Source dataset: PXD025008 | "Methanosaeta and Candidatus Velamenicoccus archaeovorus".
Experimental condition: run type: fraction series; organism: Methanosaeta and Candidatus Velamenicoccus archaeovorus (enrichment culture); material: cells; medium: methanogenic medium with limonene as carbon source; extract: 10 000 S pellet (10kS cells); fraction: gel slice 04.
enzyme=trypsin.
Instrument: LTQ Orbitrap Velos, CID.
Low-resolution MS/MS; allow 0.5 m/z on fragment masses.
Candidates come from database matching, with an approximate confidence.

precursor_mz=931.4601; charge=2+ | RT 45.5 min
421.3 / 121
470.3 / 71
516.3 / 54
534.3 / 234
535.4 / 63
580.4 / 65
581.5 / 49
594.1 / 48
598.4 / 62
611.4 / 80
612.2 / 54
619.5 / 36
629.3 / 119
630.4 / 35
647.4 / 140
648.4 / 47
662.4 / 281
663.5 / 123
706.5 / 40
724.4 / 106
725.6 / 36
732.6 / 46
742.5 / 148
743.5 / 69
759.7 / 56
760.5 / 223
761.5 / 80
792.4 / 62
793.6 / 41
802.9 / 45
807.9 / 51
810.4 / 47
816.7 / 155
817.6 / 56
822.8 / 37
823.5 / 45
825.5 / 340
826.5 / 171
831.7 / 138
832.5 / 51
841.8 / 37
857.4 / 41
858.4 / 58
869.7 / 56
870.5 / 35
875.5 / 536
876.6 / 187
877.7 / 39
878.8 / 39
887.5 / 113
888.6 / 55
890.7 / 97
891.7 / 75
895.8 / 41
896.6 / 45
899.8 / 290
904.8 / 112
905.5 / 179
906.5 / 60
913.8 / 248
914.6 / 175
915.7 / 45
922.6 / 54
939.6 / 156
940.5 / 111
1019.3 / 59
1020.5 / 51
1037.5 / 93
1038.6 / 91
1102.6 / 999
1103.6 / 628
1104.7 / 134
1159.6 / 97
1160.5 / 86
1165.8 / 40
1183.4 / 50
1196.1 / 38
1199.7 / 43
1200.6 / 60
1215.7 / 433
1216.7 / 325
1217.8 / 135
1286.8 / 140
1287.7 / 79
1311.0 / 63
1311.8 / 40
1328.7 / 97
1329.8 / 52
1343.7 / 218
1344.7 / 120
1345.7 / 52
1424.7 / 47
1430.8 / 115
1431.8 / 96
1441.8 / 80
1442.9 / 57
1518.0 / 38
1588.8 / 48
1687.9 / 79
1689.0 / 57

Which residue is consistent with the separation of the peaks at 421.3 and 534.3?
Observed difference: 113.0. Matching residue: leucine or isoleucine (L/I). Residue mass: 113.1.

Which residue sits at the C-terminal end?
Arginine (R)

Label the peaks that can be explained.
421.3 (y(3)), 534.3 (y(4)), 662.4 (y(5)), 825.5 (y(6)), 939.6 (y(7)), 1102.6 (y(8)), 1215.7 (y(9)), 1286.8 (y(10)), 1343.7 (y(11)), 1430.8 (y(12)), 831.7 (y(15)++), 647.4 (b(8)), 760.5 (b(9)), 1037.5 (b(11)), 1200.6 (b(12)), 1328.7 (b(13)), 1441.8 (b(14)), 1588.8 (b(15)), 1687.9 (b(16)), 516.3 (y(4)-H2O), 629.3 (b(8)-H2O), 742.5 (b(9)-H2O), 905.5 (b(10)-H2O), 1424.7 (b(14)-NH3), 535.4 (y(4) 13C), 630.4 (b(8)-H2O 13C), 648.4 (b(8) 13C), 663.5 (y(5) 13C), 743.5 (b(9)-H2O 13C), 761.5 (b(9) 13C), 826.5 (y(6) 13C), 906.5 (b(10)-H2O 13C), 940.5 (y(7) 13C), 1103.6 (y(8) 13C), 1216.7 (y(9) 13C), 1287.7 (y(10) 13C), 1329.8 (b(13) 13C), 1344.7 (y(11) 13C), 1431.8 (y(12) 13C), 1442.9 (b(14) 13C), 1689.0 (b(16) 13C)

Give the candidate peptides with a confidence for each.
ISGSSSGALYNYQLM(+15.99)VR (firm, 99%)

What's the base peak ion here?
m/z 1102.6 is assigned as y(8), that is, the last 8 residues (YNYQLMVR), charge 1+.

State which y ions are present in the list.
y3, y4, y5, y6, y7, y8, y9, y10, y11, y12 and y15.